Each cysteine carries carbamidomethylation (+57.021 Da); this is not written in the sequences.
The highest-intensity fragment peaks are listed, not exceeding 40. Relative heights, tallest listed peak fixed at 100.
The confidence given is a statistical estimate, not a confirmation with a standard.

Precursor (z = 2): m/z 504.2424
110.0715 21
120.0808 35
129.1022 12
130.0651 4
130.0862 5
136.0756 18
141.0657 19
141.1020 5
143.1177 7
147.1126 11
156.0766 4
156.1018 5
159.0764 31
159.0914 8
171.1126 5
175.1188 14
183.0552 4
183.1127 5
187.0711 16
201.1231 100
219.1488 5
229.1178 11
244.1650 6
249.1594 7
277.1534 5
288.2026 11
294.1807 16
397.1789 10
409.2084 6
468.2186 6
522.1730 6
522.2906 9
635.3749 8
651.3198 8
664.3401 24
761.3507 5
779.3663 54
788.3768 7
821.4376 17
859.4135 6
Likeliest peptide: DIDGW(kyn)EIR
P(correct): 85%
Next best: none
Modifications: oxidation to kynurenine on W5
Share of listed intensity explained: 41%
Cleavages seen: 4 of 7
Order not fixed by the main ion series: D1-I2, G4-E6
Annotation:
ion	m/z
y1	175.1188
y2	288.2026
y5	664.3401
y6	779.3663
b2	229.1178
y6-H2O	761.3507
a2	201.1231
W immonium	159.0914

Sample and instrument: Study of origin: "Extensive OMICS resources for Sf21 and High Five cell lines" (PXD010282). Organisms in this study: Spodoptera frugiperda and Trichoplusia ni. Sample details: strain: Sf21; material: cells; extract: tryptic peptides, high pH reversed-phase prefractionated; method: MaxQuant Andromeda peak list, HCD FTMS. Cleavage enzyme: trypsin. Peaks come from MaxQuant's processed lists, in which most multiply charged fragments are given as 1+.